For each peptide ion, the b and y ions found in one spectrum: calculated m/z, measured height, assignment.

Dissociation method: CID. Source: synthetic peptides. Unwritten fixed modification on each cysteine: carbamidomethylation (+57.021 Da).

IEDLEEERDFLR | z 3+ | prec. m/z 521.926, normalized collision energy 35
(243.134;241) <b2>;(353.703;17) <y5 2+>;(358.161;52) <b3>;(418.225;121) <y6 2+>;(435.271;34) <y3>;(482.746;86) <y7 2+>
(547.267;86) <y8 2+>;(603.809;138) <y9 2+>;(661.323;999) <y10 2+>;(725.844;620) <y11 2+>

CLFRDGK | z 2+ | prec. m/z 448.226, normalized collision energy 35
(147.113;20) <y1>;(204.134;380) <y2>;(274.122;80) <b2>;(319.161;20) <y3>;(368.211;10) <y6 2+>;(375.174;20) <b6 2+>
(421.190;30) <b3>;(475.262;50) <y4>;(577.292;30) <b4>;(622.331;350) <y5>;(692.318;999) <b5>;(735.415;20) <y6>
(749.340;70) <b6>

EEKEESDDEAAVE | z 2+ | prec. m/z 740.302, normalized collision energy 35
(247.129;80) <y2>;(259.092;20) <b2>;(318.166;30) <y3>;(387.187;70) <b3>;(389.203;40) <y4>;(481.683;20) <b8 2+>
(516.230;60) <b4>;(518.246;50) <y5>;(581.723;80) <b10 2+>;(611.260;40) <y11 2+>;(617.241;310) <b11 2+>;(633.273;60) <y6>
(645.273;120) <b5>;(666.776;999) <b12 2+>;(675.781;140) <y12 2+>;(732.305;20) <b6>;(835.332;70) <y8>;(847.332;100) <b7>
(962.359;50) <b8>;(964.374;20) <y9>;(1091.401;80) <b9>;(1093.417;30) <y10>;(1162.438;80) <b10>;(1221.512;30) <y11>
(1233.475;340) <b11>;(1332.544;70) <b12>

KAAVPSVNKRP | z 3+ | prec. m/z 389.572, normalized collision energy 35
(257.658;40) <y4 2+>;(272.172;20) <y2>;(307.193;30) <y5 2+>;(370.245;40) <b4>;(384.224;230) <b8 2+>;(399.235;330) <y7 2+>
(400.267;50) <y3>;(448.769;60) <y8 2+>;(484.288;300) <y9 2+>;(514.310;140) <y4>;(519.806;999) <y10 2+>;(526.322;40) <b10 2+>
(554.330;30) <b6>;(613.378;20) <y5>;(700.410;10) <y6>;(797.463;70) <y7>

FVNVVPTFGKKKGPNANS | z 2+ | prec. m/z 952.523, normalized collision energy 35
(361.187;90) <b3>;(460.255;130) <b4>;(559.324;90) <b5>;(624.838;20) <y12 2+>;(673.403;190) <b12 2+>;(687.342;60) <y7>
(722.899;50) <y14 2+>;(750.440;20) <b14 2+>;(772.433;30) <y15 2+>;(807.462;30) <b15 2+>;(815.437;50) <y8>;(829.455;140) <y16 2+>
(842.980;50) <b16 2+>;(900.002;160) <b17 2+>;(904.493;20) <b8>;(943.532;40) <y9>;(1000.553;70) <y10>;(1147.622;30) <y11>
(1217.704;40) <b11>;(1248.670;20) <y12>;(1345.799;999) <b12>;(1402.821;20) <b13>;(1444.791;80) <y14>

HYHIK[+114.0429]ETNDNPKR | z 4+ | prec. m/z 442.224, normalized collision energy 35
(175.119;90) <y1>;(184.429;10) <b4 3+>;(200.637;170) <y3 2+>;(210.450;10) <y5 3+>;(219.598;50) <b3 2+>;(248.465;10) <y6 3+>
(257.658;220) <y4 2+>;(265.142;20) <b5 3+>;(276.140;30) <b4 2+>;(301.130;190) <b2>;(303.214;70) <y2>;(308.156;20) <b6 3+>
(315.172;50) <y5 2+>;(325.161;10) <y8 3+>;(341.838;30) <b7 3+>;(372.193;80) <y6 2+>;(379.853;50) <b8 3+>;(397.209;190) <b5 2+>
(400.267;480) <y3>;(405.874;190) <y9 3+>;(418.195;110) <b9 3+>;(422.717;999) <y7 2+>;(456.209;70) <b10 3+>;(461.730;60) <b6 2+>
(487.239;200) <y8 2+>;(488.560;40) <b11 3+>;(512.254;100) <b7 2+>;(514.310;160) <y4>;(531.259;40) <b12 3+>;(543.609;719) <y12 3+>
(551.273;460) <b4>;(569.275;180) <b8 2+>;(608.307;190) <y9 2+>;(626.789;240) <b9 2+>;(629.337;20) <y5>;(664.849;90) <y10 2+>
(683.810;70) <b10 2+>;(743.379;10) <y6>;(793.410;20) <b5>;(844.427;10) <y7>

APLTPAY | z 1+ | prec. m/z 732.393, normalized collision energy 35
(253.118;40) <y2>;(282.181;30) <b3>;(350.171;979) <y3>;(383.229;999) <b4>;(451.219;370) <y4>;(480.282;60) <b5>
(551.319;480) <b6>;(564.303;20) <y5>;(661.356;100) <y6>

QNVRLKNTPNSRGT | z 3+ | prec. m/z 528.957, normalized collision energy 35
(316.162;291) <y6 2+>;(366.685;83) <y7 2+>;(370.232;42) <b6 2+>;(420.220;83) <y4>;(427.254;42) <b7 2+>;(477.778;250) <b8 2+>
(487.754;83) <y9 2+>;(498.278;166) <b4>;(534.263;42) <y5>;(611.362;42) <b5>;(622.347;125) <y11 2+>;(631.316;999) <y6>
(671.881;166) <y12 2+>;(728.903;125) <y13 2+>;(732.363;166) <y7>;(733.403;125) <b13 2+>;(739.457;166) <b6>;(846.406;166) <y8>

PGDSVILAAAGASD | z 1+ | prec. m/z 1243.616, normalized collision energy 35
(420.173;10) <y5>;(456.209;70) <b5>;(491.210;20) <y6>;(562.247;30) <y7>;(569.293;170) <b6>;(675.331;110) <y8>
(682.377;380) <b7>;(753.414;539) <b8>;(788.415;100) <y9>;(824.451;649) <b9>;(895.488;809) <b10>;(952.510;519) <b11>
(1023.547;999) <b12>;(1110.579;649) <b13>